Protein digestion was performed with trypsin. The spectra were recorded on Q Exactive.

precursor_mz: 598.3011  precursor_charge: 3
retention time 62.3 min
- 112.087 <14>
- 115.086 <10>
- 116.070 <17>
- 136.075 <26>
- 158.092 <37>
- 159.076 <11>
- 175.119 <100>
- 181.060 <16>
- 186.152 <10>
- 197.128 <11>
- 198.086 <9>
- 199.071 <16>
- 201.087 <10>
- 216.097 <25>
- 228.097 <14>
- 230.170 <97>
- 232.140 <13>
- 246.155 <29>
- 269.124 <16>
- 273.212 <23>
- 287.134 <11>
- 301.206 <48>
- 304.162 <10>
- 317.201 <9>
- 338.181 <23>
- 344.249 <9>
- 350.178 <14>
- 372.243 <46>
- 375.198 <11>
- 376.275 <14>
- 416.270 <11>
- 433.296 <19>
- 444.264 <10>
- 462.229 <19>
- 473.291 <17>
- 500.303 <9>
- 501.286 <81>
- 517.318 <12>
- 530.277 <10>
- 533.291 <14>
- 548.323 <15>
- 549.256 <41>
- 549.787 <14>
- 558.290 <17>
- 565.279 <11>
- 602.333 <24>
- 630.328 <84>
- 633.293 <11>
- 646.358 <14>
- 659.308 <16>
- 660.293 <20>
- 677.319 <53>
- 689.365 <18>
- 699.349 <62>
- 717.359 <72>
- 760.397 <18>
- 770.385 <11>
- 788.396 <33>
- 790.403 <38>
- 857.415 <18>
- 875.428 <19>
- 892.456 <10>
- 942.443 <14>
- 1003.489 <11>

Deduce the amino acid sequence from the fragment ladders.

Precursor (3+) at m/z 598.3011: neutral mass 1791.881 Da.

y ladder as read from the C-terminus, with water plus a proton (19.018) as the base:
y1 175.119: +156.101 = R
y2 304.162: +129.043 = possibly E
y3 375.198: +71.036 = A
y4 462.229: +87.031 = S
y5 549.256: +87.027 = S
y6 677.319: +128.063 = Q
y7 790.403: +113.084 = L/I
How far from the last y ion to MH+? 1002.49 = an open gap

b ladder from the N-terminus, baseline proton = 1.007:
b1 301.206: +300.199 = A with the terminal +229.16
b2 372.243: +71.037 = A
b3 501.286: +129.043 = E
b4 630.328: +129.042 = E
b5 717.359: +87.031 = S
b6 788.396: +71.037 = A
b7 875.428: +87.032 = S
b8 1003.489: +128.061 = Q

So far the sequence reads (tmt)-AAEESASQLQSSA<gap 129.043>R, with masses in place of the unread parts. L = Leu or Ile.

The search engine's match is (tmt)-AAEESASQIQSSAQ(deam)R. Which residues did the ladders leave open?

129.043 = Q(deam) (calculated 129.043)
The whole peptide comes to 1791.880 Da, against 1791.881 measured.

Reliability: near certain, 99%
Explained peaks: 112.087 (imm(R-NH3)), 158.092 (y1-NH3), 159.076 (int SA), 175.119 (y1), 198.086 (int SQ-H2O), 201.087 (int AE), 216.097 (int SQ), 230.170 (tag ion), 273.212 (a1), 287.134 (y2-NH3), 301.206 (b1), 304.162 (y2), 344.249 (a2), 372.243 (b2), 375.198 (y3), 462.229 (y4), 473.291 (a3), 501.286 (b3), 549.256 (y5), 602.333 (a4), 630.328 (b4), 659.308 (y6-H2O), 660.293 (y6-NH3), 677.319 (y6), 689.365 (a5), 699.349 (b5-H2O), 717.359 (b5), 760.397 (a6), 770.385 (b6-H2O), 788.396 (b6), 790.403 (y7), 857.415 (b7-H2O), 875.428 (b7), 1003.489 (b8)